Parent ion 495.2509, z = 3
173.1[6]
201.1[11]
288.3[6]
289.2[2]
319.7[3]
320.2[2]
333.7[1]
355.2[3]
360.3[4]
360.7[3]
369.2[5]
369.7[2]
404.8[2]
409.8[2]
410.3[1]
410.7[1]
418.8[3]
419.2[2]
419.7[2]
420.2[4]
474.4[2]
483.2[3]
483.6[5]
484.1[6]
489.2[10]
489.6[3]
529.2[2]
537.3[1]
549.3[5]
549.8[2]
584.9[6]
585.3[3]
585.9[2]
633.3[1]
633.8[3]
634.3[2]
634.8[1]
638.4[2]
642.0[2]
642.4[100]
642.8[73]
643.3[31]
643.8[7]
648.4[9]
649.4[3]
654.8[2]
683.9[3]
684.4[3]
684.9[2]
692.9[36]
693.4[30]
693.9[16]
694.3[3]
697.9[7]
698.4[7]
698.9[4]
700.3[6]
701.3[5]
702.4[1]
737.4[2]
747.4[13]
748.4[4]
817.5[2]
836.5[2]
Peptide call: VTDANHVVVEGTDK
Estimated confidence: secure
Intensity explained: 44% | Source protein: Large ribosomal subunit protein uL6 (rplF, B7GNC5) | Neutral mass: 1482.731 Da | Order taken from the database: A4-H6, V9-E10, G11-K14
Fragment ions:
173.1[6] a2
201.1[11] b2
288.3[6] a3
289.2[2] unassigned
319.7[3] b6²⁺
320.2[2] unassigned
333.7[1] unassigned
355.2[3] unassigned
360.3[4] unassigned
360.7[3] unassigned
369.2[5] unassigned
369.7[2] unassigned
404.8[2] unassigned
409.8[2] unassigned
410.3[1] unassigned
410.7[1] unassigned
418.8[3] b8²⁺
419.2[2] unassigned
419.7[2] unassigned
420.2[4] y4
474.4[2] unassigned
483.2[3] unassigned
483.6[5] unassigned
484.1[6] unassigned
489.2[10] prec-H2O³⁺
489.6[3] unassigned
529.2[2] unassigned
537.3[1] unassigned
549.3[5] unassigned
549.8[2] unassigned
584.9[6] y11²⁺
585.3[3] unassigned
585.9[2] unassigned
633.3[1] unassigned
633.8[3] unassigned
634.3[2] unassigned
634.8[1] unassigned
638.4[2] b6
642.0[2] unassigned
642.4[100] y12²⁺
642.8[73] unassigned
643.3[31] unassigned
643.8[7] unassigned
648.4[9] y6
649.4[3] y6 M+1
654.8[2] unassigned
683.9[3] unassigned
684.4[3] unassigned
684.9[2] unassigned
692.9[36] y13²⁺
693.4[30] unassigned
693.9[16] unassigned
694.3[3] unassigned
697.9[7] unassigned
698.4[7] unassigned
698.9[4] unassigned
700.3[6] unassigned
701.3[5] unassigned
702.4[1] unassigned
737.4[2] b7
747.4[13] y7
748.4[4] y7 M+1
817.5[2] unassigned
836.5[2] b8

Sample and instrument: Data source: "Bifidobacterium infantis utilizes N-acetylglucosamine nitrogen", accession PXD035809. Organisms in this study: Bifidobacterium longum subsp. infantis and Bifidobacterium longum subsp. infantis ATCC 15697 = JCM 1222 = DSM 20088. Sample details: strain: ATCC 15697 (UMA 272); material: cells; medium: modified MRS with L-cysteine 0.03% only; time: mid-exponential phase. Digestion: trypsin. Tandem mass spectra were obtained on Orbitrap Fusion. MS2 resolution: low (0.5 m/z tolerance).